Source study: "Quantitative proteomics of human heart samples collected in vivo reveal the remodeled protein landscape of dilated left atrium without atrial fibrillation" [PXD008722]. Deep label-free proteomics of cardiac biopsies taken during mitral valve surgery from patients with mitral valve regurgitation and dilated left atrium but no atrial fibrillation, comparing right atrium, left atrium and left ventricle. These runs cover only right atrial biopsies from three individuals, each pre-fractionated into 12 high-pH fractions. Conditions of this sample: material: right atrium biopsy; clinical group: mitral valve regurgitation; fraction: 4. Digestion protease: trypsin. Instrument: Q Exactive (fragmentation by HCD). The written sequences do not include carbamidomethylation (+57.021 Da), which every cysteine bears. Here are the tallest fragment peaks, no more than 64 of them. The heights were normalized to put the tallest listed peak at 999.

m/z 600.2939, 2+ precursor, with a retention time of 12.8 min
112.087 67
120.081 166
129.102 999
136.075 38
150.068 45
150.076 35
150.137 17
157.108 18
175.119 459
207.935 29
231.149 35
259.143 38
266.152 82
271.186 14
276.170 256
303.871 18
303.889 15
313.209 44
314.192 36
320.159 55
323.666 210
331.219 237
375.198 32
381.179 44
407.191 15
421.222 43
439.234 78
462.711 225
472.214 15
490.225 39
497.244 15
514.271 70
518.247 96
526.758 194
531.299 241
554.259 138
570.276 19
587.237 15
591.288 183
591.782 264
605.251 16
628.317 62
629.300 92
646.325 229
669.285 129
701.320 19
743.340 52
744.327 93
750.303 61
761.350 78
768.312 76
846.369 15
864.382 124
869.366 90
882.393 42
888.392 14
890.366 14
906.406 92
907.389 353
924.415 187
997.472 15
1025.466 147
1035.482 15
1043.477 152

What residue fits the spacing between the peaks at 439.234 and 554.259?
It works out to 115.025, which fits aspartate (D) (residue mass 115.027).

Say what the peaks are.
175.119: y1 | 907.389: y7-17 | 591.782: prec-17(2+) | 276.170: b2 | 531.299: y4 | 331.219: y2 | 646.325: y5 | 462.711: y7(2+) | 323.666: y5(2+) | 526.758: y8(2+) | 924.415: y7 | 591.288: prec-18(2+) | 120.081: imm. F | 1025.466: b8 | 554.259: b4 | 669.285: b5 | 518.247: y8-17(2+) | 744.327: y6-17 | 629.300: y5-17 | 906.406: y7-18 | 869.366: b7 | 266.152: y4(2+) | 761.350: y6 | 439.234: b3 | 514.271: y4-17 | 112.087: imm. R-17 | 628.317: y5-18 | 743.340: y6-18 | 381.179: y6(2+) | 313.209: y2-18 | 421.222: b3-18 | 259.143: b2-17 | 136.075: imm. Y | 314.192: y2-17 | 157.108: y1-18 | 472.214: int. DAER | 407.191: int. KYD | 997.472: a8 | 1035.482: y8-17

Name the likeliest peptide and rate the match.
  FKYDDAERR (prob. 99%)

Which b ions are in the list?
b2, b3, b4, b5, b7 and b8.

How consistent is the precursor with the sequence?
theoretical_mz=600.2938; error=+0.1 ppm.

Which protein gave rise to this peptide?
Elongation factor 1-delta (EEF1D, P29692), residues 16 to 24.

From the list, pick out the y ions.
y1, y2, y4, y5, y6, y7 and y8.